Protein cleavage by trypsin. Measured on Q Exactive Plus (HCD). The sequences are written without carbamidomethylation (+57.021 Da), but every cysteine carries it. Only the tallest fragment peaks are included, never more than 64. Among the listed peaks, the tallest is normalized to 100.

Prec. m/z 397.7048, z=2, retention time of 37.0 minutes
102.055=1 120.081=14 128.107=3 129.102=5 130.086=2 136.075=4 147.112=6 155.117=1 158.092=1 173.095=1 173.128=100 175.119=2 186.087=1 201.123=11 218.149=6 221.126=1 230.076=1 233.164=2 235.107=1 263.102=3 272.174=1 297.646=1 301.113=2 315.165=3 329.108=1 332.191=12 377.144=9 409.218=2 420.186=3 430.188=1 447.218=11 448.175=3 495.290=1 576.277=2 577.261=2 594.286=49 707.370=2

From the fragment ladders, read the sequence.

The neutral mass calculated from the precursor m/z 397.7048 and charge 2+ is 793.395 Da.

The y-ion series, read from the C-terminus, with a start of 19.018 (water plus a proton):
y1 147.112: +128.094 = K
y2 218.149: +71.037 = A
y3 332.191: +114.042 = N
y4 447.218: +115.027 = D
y5 594.286: +147.068 = F
y6 707.370: +113.084 = L/I
Going from the last y ion to the whole peptide (MH+): 87.03 = S

b ions read from the N-terminal end; the starting point is a proton (1.007):
b2 201.123: +200.116 = a gap that may be L/I + S, or T + V (this step gives no order)
b 577.261: +376.138 = an open gap
Interval from the last b ion to the full peptide (MH+ less H2O): 199.13 = a gap that may be A + K (this step gives no order)

So the match is SLFDNAK, and its mass works out to 793.397 Da. The masses do not tell L from I, so that choice is not read from the ladders.

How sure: 99%
Fragment ions: 120.081 is imm(F), 129.102 is y(1)-H2O, 130.086 is y(1)-NH3, 147.112 is y(1), 158.092 is int NA-CO, 173.128 is a(2), 186.087 is int NA, 201.123 is b(2), 218.149 is y(2), 230.076 is int DN, 235.107 is int FD-CO, 263.102 is int FD, 297.646 is y(5)++, 301.113 is int DNA, 315.165 is y(3)-NH3, 332.191 is y(3), 377.144 is int FDN, 430.188 is y(4)-NH3, 447.218 is y(4), 576.277 is y(5)-H2O, 577.261 is b(5), 594.286 is y(5), 707.370 is y(6)